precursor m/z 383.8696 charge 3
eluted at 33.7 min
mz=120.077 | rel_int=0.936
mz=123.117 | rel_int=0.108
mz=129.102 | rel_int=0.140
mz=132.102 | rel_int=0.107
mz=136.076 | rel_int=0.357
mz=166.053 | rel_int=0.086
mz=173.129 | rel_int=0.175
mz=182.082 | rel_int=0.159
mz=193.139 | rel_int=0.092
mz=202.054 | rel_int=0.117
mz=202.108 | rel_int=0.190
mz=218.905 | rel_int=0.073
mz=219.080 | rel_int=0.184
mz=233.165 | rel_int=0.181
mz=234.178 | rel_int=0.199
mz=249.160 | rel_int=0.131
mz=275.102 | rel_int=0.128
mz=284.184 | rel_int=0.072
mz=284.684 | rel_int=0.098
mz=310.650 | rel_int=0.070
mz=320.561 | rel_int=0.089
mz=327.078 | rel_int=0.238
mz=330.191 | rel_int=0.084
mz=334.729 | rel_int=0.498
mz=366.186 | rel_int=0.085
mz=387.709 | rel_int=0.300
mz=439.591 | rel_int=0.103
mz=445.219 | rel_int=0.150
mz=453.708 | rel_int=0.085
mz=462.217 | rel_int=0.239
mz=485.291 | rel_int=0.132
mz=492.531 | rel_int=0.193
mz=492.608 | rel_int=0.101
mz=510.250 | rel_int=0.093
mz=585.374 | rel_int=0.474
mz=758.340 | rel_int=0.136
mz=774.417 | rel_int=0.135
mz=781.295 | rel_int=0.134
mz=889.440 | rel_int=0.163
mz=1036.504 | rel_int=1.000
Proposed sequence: LFDDRKNEL
Estimated confidence: near certain, 99%
PTMs: none; Elemental formula: C50H80N14O17; Monoisotopic mass: 1148.5826 Da; Mass error: +3.8 ppm; Intensity explained: 28%; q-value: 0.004; Protein match: ATP-dependent RNA helicase DHX58 (DHX58, Q96C10); Measured neutral mass: 1148.587 Da; Stretches of unproven order: R5-N7
Peak assignments:
  132.102 y1
  233.165 a2
  330.191 y5++
  387.709 y6++
  445.219 y7++
  510.250 y8-NH3++
  774.417 y6
  889.440 b7
  1036.504 y8

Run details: The biological source of the sample is Homo sapiens. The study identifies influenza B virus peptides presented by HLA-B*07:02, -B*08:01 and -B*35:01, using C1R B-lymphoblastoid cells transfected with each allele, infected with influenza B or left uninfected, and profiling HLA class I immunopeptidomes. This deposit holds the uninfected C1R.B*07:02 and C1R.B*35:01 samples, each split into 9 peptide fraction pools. The sample: strain: C1R.B*35:01; material: B-lymphoblastoid cells; genotype: transfected with HLA-B*35:01; treatment: uninfected; extract: HLA class I peptides immunopurified with W6/32 antibody; fraction: pool 5. Protease treatment was omitted before the peptides were measured. Mass spectrometer: Q Exactive.